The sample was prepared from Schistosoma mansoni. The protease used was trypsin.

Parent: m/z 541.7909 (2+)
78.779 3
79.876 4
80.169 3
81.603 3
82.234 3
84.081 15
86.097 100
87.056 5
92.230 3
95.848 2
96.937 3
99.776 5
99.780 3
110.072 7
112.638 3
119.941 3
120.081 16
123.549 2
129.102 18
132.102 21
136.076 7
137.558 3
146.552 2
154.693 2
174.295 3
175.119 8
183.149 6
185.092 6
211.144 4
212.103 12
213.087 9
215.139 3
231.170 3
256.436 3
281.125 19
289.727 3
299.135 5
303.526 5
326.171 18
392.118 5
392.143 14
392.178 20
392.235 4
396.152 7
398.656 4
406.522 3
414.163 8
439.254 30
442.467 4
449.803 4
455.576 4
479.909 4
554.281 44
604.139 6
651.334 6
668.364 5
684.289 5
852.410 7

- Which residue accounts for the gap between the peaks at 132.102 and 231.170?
  It works out to 99.068, which fits valine (V) (residue mass 99.068).

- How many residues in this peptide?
  Peptide length = 10 residues.

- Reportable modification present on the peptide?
  Nope.

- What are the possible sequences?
    DPLLDPNSVL (prob. 99%)

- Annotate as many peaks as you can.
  [(86.097, "immonium L/I"), (87.056, "immonium N"), (132.102, "y1"), (183.149, "internal PL-CO"), (185.092, "a2"), (211.144, "internal PL"), (212.103, "internal PN"), (213.087, "b2"), (231.170, "y2"), (281.125, "internal PNS-H2O"), (299.135, "internal PNS"), (326.171, "b3"), (414.163, "internal DPNS"), (439.254, "b4"), (554.281, "b5"), (651.334, "b6"), (852.410, "b8")]

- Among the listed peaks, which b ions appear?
  b2, b3, b4, b5, b6 and b8.